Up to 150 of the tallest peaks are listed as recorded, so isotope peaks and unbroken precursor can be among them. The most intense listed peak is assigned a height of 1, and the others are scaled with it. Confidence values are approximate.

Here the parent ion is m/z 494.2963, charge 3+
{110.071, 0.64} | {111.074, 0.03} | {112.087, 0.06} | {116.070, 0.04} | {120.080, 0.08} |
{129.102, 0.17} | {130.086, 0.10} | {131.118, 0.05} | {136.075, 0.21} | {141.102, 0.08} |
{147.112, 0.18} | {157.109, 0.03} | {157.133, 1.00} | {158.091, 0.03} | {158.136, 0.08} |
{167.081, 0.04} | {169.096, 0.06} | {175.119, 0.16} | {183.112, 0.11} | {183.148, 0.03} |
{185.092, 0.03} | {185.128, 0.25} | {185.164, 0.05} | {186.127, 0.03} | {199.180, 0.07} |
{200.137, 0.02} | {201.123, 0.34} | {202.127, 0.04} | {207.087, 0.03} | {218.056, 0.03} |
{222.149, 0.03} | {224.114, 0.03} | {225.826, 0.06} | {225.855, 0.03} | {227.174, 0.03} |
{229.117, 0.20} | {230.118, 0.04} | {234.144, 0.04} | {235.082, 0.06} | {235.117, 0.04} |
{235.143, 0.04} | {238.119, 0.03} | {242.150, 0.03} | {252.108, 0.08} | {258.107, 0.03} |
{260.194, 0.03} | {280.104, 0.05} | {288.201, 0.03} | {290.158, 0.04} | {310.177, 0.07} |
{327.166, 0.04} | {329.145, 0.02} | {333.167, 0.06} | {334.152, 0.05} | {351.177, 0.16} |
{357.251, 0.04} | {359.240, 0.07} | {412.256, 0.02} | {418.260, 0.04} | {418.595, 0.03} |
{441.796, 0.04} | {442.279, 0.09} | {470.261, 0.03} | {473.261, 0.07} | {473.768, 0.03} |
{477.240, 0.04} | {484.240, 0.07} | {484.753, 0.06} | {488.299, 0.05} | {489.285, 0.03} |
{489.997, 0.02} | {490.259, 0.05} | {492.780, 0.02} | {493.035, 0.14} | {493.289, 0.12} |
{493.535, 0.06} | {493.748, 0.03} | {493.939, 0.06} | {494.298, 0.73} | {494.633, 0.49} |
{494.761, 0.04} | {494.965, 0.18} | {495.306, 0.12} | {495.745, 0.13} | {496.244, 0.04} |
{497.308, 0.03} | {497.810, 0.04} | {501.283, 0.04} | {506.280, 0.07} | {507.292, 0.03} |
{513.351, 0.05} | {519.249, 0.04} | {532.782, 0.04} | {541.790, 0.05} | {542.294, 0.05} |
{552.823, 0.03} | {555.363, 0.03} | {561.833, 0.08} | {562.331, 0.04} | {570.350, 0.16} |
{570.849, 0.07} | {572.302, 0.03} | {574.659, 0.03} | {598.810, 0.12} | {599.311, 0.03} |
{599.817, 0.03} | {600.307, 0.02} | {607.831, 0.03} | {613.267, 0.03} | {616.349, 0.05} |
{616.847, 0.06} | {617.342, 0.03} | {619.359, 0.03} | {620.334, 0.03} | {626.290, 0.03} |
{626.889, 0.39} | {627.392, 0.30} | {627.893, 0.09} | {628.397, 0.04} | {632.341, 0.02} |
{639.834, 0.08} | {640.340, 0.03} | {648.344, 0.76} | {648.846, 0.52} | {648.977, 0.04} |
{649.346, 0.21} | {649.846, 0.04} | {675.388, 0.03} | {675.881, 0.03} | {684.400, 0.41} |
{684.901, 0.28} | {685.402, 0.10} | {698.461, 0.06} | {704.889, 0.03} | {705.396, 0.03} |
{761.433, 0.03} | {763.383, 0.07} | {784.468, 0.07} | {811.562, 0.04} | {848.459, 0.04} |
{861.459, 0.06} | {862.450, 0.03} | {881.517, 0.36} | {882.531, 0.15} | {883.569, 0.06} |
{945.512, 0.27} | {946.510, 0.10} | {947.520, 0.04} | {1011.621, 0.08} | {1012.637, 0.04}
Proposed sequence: LDIQEALK[Carbamidomethyl]RPIK, probability 0.90
Modified residues: carbamidomethylation on K8
Intensity explained: 35%
Bonds covered: 11 of 11
From protein: SWI/SNF-related matrix-associated actin-dependent regulator of chromatin subfamily D member 1 (SMARCD1, Q96GM5)
Protein positions: 166-177
Protein's organism: Homo sapiens
Measured neutral mass: 1479.867 Da
Peak labels: 112.087 = imm(R-NH3); 129.102 = y(1)-H2O; 130.086 = y(1)-NH3; 147.112 = y(1); 201.123 = a(2); 202.127 = a(2) isotope; 229.117 = b(2); 230.118 = b(2) isotope; 260.194 = y(2); 329.145 = internal QEA; 357.251 = y(3); 418.260 = y(10)^3; 418.595 = y(10)^3 isotope; 441.796 = y(7)^2; 470.261 = b(4); 488.299 = parent-H2O^3; 494.298 = parent^3; 494.633 = parent^3 isotope; 494.965 = parent^3 2nd isotope; 497.308 = y(8)-H2O^2; 497.810 = y(8)-NH3^2; 513.351 = y(4); 561.833 = y(9)-NH3^2; 562.331 = y(9)-NH3^2 isotope; 570.350 = y(9)^2; 570.849 = y(9)^2 isotope; 626.889 = y(10)^2; 627.392 = y(10)^2 isotope; 627.893 = y(10)^2 2nd isotope; 628.397 = y(10)^2 3rd isotope; 675.388 = y(11)-H2O^2; 675.881 = y(11)-NH3^2; 684.400 = y(11)^2; 684.901 = y(11)^2 isotope; 685.402 = y(11)^2 2nd isotope; 698.461 = y(5); 811.562 = y(6); 1011.621 = y(8)

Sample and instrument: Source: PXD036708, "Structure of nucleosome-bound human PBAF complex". The sample material stems from Homo sapiens. Sample details: strain: Expi293F; material: purified recombinant PBAF complex bound to acetylated nucleosome; treatment: DSS cross-linking with ADP-BeF3. Peptides were produced with trypsin as the protease. Fragmentation by HCD; spectra measured on Q Exactive.